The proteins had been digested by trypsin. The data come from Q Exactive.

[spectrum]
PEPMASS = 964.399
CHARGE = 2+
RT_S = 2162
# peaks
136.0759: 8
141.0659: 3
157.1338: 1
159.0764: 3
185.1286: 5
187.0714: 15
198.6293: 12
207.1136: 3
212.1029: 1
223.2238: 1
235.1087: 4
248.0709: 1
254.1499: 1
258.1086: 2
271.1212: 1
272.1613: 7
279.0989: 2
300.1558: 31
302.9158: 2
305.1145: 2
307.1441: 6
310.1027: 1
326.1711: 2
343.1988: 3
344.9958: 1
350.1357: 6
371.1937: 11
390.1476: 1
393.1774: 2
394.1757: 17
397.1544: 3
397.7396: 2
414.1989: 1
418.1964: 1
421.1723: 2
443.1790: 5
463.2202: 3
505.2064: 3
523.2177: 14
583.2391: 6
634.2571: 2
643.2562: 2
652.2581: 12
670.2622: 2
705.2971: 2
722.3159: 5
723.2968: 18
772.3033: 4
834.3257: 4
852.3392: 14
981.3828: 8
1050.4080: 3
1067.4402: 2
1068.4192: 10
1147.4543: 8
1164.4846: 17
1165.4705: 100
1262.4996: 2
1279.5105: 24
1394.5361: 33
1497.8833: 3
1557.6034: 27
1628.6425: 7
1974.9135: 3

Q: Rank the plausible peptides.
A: GEIAYDNPSEEAQ(deam)ESC(cam)K 98%

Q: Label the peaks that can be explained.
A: 307.1441 (y2), 394.1757 (y3), 523.2177 (y4), 652.2581 (y5), 723.2968 (y6), 852.3392 (y7), 981.3828 (y8), 1068.4192 (y9), 1165.4705 (y10), 583.2391 (y10 2+), 1279.5105 (y11), 1394.5361 (y12), 1557.6034 (y13), 1628.6425 (y14), 187.0714 (b2), 300.1558 (b3), 371.1937 (b4), 505.2064 (y4-H2O), 634.2571 (y5-H2O), 834.3257 (y7-H2O), 1050.4080 (y9-H2O), 1147.4543 (y10-H2O), 159.0764 (a2), 272.1613 (a3), 343.1988 (a4), 157.1338 (int IA-CO), 185.1286 (int IA), 207.1136 (int AY-CO), 212.1029 (int NP), 235.1087 (int AY), 248.0709 (int SC(cam)), 279.0989 (int YD), 350.1357 (int AYD), 443.1790 (int PSEE), 463.2202 (int IAYD), 643.2562 (int PSEEAQ(deam)), 136.0759 (imm Y)

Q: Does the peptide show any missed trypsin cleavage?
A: No site was missed.

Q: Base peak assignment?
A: m/z 1165.4705 = y10; the last 10 residues (PSEEAQESCK), charge 1+.